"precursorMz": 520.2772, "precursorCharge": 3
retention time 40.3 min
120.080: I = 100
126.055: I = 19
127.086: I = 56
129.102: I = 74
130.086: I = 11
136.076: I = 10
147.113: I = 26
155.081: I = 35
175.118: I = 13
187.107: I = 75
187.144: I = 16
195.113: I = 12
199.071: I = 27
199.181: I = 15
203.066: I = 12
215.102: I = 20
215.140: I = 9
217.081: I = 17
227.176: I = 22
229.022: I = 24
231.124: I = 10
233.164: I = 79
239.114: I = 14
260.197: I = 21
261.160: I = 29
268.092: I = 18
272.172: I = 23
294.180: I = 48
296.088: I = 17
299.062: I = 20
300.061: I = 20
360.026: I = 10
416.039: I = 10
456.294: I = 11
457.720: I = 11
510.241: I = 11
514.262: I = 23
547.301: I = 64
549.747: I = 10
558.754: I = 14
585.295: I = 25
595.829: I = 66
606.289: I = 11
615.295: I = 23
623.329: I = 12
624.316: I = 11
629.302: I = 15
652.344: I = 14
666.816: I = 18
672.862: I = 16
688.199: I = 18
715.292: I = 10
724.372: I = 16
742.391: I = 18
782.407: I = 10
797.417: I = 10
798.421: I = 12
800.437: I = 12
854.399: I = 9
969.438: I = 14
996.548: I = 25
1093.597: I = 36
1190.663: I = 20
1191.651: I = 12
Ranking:
  DVGPPPPVSKPSEPR (99%)
Mods: none | Molecular formula: C69H111N19O22 | Theoretical neutral mass: 1557.8151 Da | Share of listed intensity explained: 30% | Bond coverage: 8 of 14 | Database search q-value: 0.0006 | From protein: Pyruvate dehydrogenase protein X component, mitochondrial (PDHX, O00330) | Position in protein: 146-160 | Species: Homo sapiens | Precursor neutral mass: 1557.810 Da | Residues whose order the peaks leave open: D1-V2, G3-P4, P7-V8, S9-K10, P11-E13
Assigned peaks: y(1) 175.118; a(2) 187.107; b(2) 215.102; y(2) 272.172; int(PPV) 294.180; y(10) 2+ 547.301; y(5) 585.295; y(11) 2+ 595.829; y(13) 2+ 672.862; y(7)-H2O 782.407; y(7) 800.437; y(9) 996.548; y(10) 1093.597; y(11) 1190.663

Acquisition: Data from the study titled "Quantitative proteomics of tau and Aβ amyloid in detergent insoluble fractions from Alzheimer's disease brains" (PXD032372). Taxonomy: Homo sapiens. Sample conditions: material: frontal cortex; clinical group: Alzheimer's disease. Enzyme used for proteolysis: trypsin. Acquisition: HCD on Orbitrap Eclipse.